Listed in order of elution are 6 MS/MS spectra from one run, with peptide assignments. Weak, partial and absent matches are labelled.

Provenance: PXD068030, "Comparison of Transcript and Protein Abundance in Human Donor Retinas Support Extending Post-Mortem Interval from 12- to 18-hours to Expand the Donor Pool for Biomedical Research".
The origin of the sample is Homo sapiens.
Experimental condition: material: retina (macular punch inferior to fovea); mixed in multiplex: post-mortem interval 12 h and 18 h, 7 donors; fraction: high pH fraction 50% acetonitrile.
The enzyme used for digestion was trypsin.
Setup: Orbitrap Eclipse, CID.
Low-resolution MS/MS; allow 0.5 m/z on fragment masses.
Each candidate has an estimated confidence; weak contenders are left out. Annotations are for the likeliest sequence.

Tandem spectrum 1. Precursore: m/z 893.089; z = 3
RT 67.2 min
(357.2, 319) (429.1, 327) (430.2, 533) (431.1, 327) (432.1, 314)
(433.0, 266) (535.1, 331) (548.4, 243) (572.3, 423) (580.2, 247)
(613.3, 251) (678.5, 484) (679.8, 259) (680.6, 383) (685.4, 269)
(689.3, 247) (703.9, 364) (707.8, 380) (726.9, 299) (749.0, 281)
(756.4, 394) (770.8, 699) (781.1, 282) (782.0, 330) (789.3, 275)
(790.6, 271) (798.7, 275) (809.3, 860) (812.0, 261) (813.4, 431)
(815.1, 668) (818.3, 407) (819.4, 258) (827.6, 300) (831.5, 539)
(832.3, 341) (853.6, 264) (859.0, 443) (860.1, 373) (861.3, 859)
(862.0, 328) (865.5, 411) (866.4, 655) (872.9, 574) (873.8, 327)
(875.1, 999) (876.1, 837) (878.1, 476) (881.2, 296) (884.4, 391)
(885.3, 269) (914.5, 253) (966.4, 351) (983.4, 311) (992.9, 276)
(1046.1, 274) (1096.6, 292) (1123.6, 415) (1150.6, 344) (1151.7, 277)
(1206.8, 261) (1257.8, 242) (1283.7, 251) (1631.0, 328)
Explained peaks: none
Call: no reliable match

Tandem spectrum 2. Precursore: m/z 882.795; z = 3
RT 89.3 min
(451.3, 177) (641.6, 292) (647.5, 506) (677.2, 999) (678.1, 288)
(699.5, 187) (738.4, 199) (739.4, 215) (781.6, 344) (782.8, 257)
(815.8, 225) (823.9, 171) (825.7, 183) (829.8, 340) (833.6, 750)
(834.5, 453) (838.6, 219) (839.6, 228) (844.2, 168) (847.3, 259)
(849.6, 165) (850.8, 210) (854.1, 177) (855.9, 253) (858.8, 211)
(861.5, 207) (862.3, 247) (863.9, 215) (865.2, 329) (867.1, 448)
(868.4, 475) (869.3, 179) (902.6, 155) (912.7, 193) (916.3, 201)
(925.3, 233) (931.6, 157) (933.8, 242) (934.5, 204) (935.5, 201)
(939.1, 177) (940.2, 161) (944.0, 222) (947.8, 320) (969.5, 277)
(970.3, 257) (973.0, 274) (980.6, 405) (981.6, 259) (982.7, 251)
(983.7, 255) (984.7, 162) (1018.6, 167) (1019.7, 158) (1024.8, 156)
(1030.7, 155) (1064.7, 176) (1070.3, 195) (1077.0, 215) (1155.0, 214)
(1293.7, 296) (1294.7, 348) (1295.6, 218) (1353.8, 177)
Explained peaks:
  739.4 y6
  1293.7 y11
  647.5 y11^2
  833.6 y15^2
  849.6 b4
  980.6 b5 +M
  641.6 b8^2 +PGF
  677.2 b9^2 +A
  1155.0 b18^2
  867.1 b13-H2O^2
  981.6 b5 iso1
Call: [TMTpro]-LHFFMPGFAPLTSRGSQQ[Deamidated]YR selected as M+1 (prob. 15%) / [TMTpro]-LHFFMPGFAPLTSRGSQ[Deamidated]QYR selected as M+1 (prob. 10%)

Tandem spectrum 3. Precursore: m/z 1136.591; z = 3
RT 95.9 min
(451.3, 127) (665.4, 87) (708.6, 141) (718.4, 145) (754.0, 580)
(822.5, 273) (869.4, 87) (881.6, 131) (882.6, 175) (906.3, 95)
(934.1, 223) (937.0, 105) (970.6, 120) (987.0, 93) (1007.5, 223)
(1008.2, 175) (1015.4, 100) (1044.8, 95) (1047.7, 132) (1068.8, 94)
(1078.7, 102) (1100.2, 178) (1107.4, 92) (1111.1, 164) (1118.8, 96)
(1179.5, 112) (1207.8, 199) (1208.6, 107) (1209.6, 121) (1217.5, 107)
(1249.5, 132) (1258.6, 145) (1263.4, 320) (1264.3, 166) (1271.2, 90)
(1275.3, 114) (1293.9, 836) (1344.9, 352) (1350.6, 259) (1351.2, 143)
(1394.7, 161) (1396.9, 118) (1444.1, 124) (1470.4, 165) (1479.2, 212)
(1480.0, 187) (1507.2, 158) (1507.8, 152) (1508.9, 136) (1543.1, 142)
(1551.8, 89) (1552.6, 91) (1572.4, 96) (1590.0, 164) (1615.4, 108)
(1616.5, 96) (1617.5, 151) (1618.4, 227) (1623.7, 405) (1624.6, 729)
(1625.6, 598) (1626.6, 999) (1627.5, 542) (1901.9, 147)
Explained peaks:
  451.3 y1 +K[TMTpro]
  708.6 y3 +WA
  822.5 y4 +N
  1209.6 y9
  1394.7 y11 +GQ
  1901.9 y15
  754.0 b11^2
  934.1 b14^2 +NFV
  1007.5 b15^2 +F
  1100.2 b17^2 +GQ
  1207.8 b20^2 +SGA
  1293.9 b22^2 +GN[Deamidated]
  1350.6 b23^2 +N
  1444.1 b24^2 +W
  1479.2 b25^2 +A
  1470.4 b25-H2O^2
  665.4 a4
Call: [TMTpro]-SGPFGQIFRPDNFVFGQSGAGN[Deamidated]NWAK[TMTpro] (prob. 55%) / [TMTpro]-SGPFGQIFRPDNFVFGQ[Deamidated]SGAGNNWAK[TMTpro] (prob. 10%)

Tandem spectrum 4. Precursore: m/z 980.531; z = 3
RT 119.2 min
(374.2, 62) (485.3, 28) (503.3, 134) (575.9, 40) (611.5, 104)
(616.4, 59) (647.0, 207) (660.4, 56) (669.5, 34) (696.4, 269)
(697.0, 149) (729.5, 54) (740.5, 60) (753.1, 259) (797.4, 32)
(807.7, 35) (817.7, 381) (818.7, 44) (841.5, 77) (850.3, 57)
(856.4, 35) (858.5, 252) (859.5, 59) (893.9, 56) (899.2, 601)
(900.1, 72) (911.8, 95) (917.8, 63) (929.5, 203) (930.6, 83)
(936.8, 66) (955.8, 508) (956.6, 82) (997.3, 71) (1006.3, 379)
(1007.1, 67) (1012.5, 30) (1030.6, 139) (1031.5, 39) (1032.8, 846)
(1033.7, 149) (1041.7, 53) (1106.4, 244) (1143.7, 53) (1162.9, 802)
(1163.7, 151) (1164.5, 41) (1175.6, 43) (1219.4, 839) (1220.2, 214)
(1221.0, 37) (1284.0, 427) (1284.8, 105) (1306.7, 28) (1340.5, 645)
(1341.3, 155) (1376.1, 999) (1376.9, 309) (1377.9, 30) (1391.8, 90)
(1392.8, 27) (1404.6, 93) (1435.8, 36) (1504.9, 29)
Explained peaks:
  374.2 y4
  503.3 y5 +E
  616.4 y6 +L
  729.5 y7 +I
  858.5 y8 +E
  929.5 y9 +A
  1030.6 y10 +T
  1143.7 y11 +L
  1306.7 y12 +Y
  1435.8 y13 +E
  660.4 b5
  856.4 b7 +PV
  611.5 b10^2 +YMA
  647.0 b11^2 +A
  1391.8 b12 +V
  696.4 b12^2
  1504.9 b13 +L
  753.1 b13^2
  817.7 b14^2 +E
  899.2 b15^2 +Y
  955.8 b16^2 +L
  1006.3 b17^2 +T
  1041.7 b18^2 +A
  1106.4 b19^2 +E
  1162.9 b20^2 +I
  1219.4 b21^2 +L
  1284.0 b22^2 +E
  1340.5 b23^2 +L
  1376.1 b24^2 +A
  1404.6 b25^2 +G
  485.3 y5-H2O
  841.5 y8-NH3
  1012.5 y10-H2O
  997.3 b17-H2O^2
  1032.8 b18-H2O^2
  859.5 y8 iso1
  930.6 y9 iso1
  1031.5 y10 iso1
  1392.8 b12 iso1
Call: [TMTpro]-VGAGAPVYMAAVLEYLTAEILELAGN (prob. 90%)
Modifications: a TMTpro tag on the N-terminus
Calculated mass: 2938.5686 Da
Intensity explained: 81%
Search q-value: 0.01

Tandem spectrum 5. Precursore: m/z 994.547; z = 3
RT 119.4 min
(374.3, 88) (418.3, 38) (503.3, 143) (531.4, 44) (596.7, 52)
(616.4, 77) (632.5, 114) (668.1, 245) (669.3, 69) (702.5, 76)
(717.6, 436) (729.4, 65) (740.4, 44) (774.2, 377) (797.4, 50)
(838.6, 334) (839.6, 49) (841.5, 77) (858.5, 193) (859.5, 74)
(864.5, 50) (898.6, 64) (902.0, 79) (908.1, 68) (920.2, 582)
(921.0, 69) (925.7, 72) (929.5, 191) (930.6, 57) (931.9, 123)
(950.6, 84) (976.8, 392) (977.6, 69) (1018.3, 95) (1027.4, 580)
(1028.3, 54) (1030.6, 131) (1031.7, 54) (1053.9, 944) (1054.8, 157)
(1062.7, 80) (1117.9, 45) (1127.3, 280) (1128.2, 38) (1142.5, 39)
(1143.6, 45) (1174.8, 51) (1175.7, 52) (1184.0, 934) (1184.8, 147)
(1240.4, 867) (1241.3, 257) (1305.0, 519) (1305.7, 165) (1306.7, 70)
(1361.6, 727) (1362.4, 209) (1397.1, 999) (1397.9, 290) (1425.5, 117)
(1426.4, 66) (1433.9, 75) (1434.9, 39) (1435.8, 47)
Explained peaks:
  374.3 y4
  503.3 y5 +E
  616.4 y6 +L
  729.4 y7 +I
  858.5 y8 +E
  929.5 y9 +A
  1030.6 y10 +T
  1143.6 y11 +L
  1435.8 y13 +EY
  418.3 b1 +[TMTpro]-I
  702.5 b5
  898.6 b7 +PV
  632.5 b10^2 +YMA
  668.1 b11^2 +A
  1433.9 b12 +V
  717.6 b12^2
  774.2 b13^2 +L
  838.6 b14^2 +E
  920.2 b15^2 +Y
  976.8 b16^2 +L
  1027.4 b17^2 +T
  1062.7 b18^2 +A
  1127.3 b19^2 +E
  1184.0 b20^2 +I
  1240.4 b21^2 +L
  1305.0 b22^2 +E
  1361.6 b23^2 +L
  1397.1 b24^2 +A
  1425.5 b25^2 +G
  841.5 y8-NH3
  1018.3 b17-H2O^2
  1053.9 b18-H2O^2
  859.5 y8 iso1
  930.6 y9 iso1
  1031.7 y10 iso1
  1434.9 b12 iso1
Call: [TMTpro]-IGVGAPVYMAAVLEYLTAEILELAGN (prob. 90%)
Modifications: a TMTpro tag on the N-terminus
Calculated mass: 2980.6156 Da
Intensity explained: 80%
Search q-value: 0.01

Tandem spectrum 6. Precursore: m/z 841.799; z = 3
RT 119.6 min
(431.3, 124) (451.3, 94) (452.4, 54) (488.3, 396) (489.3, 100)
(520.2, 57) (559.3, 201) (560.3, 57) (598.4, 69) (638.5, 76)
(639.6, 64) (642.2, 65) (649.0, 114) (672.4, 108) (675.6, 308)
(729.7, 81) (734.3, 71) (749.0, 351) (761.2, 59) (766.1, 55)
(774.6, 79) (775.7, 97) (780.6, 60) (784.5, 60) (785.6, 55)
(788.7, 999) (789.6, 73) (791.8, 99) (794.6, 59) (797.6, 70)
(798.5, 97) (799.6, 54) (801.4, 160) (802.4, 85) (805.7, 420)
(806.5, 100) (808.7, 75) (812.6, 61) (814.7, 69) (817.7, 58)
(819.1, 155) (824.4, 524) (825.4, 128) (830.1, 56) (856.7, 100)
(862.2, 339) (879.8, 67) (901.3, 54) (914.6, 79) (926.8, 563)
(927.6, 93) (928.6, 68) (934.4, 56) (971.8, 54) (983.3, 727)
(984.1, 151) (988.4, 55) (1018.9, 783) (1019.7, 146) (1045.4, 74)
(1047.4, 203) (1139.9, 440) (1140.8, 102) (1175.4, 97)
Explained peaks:
  431.3 y4
  488.3 y5 +G
  559.3 y6 +A
  672.4 y7 +L
  801.4 y8 +E
  914.6 y9 +L
  649.0 b9^2
  749.0 b11^2 +AE
  805.7 b12^2 +I
  862.2 b13^2 +L
  926.8 b14^2 +E
  983.3 b15^2 +L
  1018.9 b16^2 +A
  1047.4 b17^2 +G
  1139.9 b19^2 +NA
  1175.4 b20^2 +A
  784.5 y8-NH3
  675.6 b10-H2O^2
  802.4 y8 iso1
Call: [TMTpro]-MAAVLEYLTAEILELAGNAAR (prob. 90%)
Modifications: a TMTpro tag on the N-terminus
Calculated mass: 2522.3739 Da
Intensity explained: 53%
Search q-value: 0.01